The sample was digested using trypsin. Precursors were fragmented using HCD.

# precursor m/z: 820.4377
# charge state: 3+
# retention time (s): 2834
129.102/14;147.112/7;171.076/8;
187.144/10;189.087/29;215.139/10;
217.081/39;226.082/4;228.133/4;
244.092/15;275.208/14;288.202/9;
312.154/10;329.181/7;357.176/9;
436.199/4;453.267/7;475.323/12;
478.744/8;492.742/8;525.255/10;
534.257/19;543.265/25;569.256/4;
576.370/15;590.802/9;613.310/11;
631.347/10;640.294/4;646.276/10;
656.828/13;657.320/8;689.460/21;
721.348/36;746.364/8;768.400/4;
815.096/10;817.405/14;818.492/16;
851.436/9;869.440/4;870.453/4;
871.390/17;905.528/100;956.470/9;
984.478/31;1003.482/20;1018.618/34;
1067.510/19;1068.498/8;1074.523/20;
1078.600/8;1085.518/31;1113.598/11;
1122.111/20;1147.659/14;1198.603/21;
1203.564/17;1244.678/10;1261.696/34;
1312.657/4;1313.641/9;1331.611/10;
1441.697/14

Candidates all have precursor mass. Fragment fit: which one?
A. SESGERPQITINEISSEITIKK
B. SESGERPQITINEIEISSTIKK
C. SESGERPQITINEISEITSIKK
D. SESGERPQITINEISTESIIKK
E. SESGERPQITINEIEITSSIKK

C (SESGERPQITINEISEITSIKK). Matched b and y ions stand at 24 for A, 24 for B, 27 for C, 24 for D and 24 for E.

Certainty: secure, 99%
Annotated peaks:
mz,ion
147.112,y1
275.208,y2
475.323,y4
576.370,y5
689.460,y6
818.492,y7
905.528,y8
453.267,y8++
1018.618,y9
1147.659,y10
1261.696,y11
631.347,y11++
1078.600,y19++
1122.111,y20++
217.081,b2
646.276,b6
871.390,b8
436.199,b8++
984.478,b9
492.742,b9++
1085.518,b10
543.265,b10++
1198.603,b11
1312.657,b12
656.828,b12++
1441.697,b13
721.348,b13++
129.102,y1-H2O
1244.678,y11-NH3
1113.598,y20-NH3++
1067.510,b10-H2O
1068.498,b10-NH3
534.257,b10-H2O++
590.802,b11-H2O++
189.087,a2
187.144,IT-CO internal
215.139,IT internal
226.082,NE-H2O internal
228.133,IN internal
244.092,NE internal
329.181,TIN internal
357.176,INE internal